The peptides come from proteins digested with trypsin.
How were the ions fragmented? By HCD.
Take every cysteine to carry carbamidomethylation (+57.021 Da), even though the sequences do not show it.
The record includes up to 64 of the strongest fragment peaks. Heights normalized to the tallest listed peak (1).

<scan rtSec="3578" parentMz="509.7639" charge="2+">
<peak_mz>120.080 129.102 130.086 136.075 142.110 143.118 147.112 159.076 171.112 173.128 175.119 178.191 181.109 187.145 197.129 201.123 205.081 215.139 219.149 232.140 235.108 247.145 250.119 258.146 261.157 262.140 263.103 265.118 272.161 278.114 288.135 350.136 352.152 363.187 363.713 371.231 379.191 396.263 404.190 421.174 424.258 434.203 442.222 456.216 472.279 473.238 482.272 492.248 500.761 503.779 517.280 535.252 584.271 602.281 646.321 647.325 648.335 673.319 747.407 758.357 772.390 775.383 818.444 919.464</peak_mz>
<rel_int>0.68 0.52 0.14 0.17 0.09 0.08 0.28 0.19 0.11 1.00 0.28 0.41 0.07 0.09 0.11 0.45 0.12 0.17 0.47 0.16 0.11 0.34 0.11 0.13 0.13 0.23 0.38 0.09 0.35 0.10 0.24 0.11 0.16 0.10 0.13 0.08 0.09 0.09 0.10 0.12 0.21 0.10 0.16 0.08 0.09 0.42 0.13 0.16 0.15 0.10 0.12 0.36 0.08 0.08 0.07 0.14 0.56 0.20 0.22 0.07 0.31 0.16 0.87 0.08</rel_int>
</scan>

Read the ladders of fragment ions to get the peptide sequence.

With a charge of 2+, the precursor at m/z 509.7639 amounts to 1017.513 Da as a neutral molecule.

y ladder from the C-terminus, baseline water + proton = 19.018:
y1 147.112: +128.094 = K
y2 261.157: +114.045 = N
y4 473.238: +212.081 = a gap consistent with D + P
y5 602.281: +129.043 = E
y6 673.319: +71.038 = A
y7 772.390: +99.071 = V
y8 919.464: +147.074 = F
Gap from the last y ion to MH+: 99.06 = V

These steps get as far as VFVAE[212.081]NK, leaving the gaps open.

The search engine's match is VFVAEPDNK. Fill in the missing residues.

PD accounts for the 212.081 gap (calc. 212.080).
Peptide mass: 1017.513 Da (calculated).

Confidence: very strong, 99%
Peak labels: 120.080 (imm. F); 129.102 (y1-H2O); 130.086 (y1-NH3); 147.112 (y1); 219.149 (a2); 247.145 (b2); 261.157 (y2); 456.216 (y4-NH3); 473.238 (y4); 500.761 (precursor-H2O²⁺); 584.271 (y5-H2O); 602.281 (y5); 673.319 (y6); 772.390 (y7); 919.464 (y8)